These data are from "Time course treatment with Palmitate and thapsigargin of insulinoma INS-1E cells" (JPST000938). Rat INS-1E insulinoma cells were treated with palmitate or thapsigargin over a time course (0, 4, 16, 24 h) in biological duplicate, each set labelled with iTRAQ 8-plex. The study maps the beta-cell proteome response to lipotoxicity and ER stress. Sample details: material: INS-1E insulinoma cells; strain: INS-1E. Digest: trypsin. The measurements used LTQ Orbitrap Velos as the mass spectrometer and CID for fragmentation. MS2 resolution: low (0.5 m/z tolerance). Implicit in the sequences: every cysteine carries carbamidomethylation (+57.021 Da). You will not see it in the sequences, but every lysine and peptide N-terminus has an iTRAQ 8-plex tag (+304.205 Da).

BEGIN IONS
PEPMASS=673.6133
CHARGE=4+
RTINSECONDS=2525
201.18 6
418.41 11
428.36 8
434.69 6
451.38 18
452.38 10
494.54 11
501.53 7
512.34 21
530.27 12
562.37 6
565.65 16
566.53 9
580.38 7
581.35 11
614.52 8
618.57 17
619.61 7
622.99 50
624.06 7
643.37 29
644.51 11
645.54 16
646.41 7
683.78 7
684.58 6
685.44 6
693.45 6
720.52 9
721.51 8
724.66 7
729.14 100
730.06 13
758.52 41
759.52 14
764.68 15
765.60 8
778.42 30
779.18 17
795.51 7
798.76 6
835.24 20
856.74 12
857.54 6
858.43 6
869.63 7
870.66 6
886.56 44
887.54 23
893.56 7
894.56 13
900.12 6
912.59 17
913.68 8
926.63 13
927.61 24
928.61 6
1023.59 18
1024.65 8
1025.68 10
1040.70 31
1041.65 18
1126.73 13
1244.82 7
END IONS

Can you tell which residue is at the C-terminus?
Arginine (R).

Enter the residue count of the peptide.
The peptide has 20 residues.

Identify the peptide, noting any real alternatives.
* ARLELNENPDVLHQDIQQVR	confident

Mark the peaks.
501.53 b6²⁺; 512.34 y4-H2O or y8²⁺; 530.27 y4; 618.57 y10²⁺; 622.99 b8²⁺; 643.37 y5; 644.51 y5 isotope; 645.54 b3; 646.41 b3 isotope; 724.66 y12²⁺; 729.14 b10²⁺; 758.52 y6; 759.52 y6 isotope; 778.42 b11²⁺; 835.24 b12²⁺; 869.63 b5-H2O; 886.56 y7; 1023.59 y8; 1024.65 y8 isotope; 1244.82 b8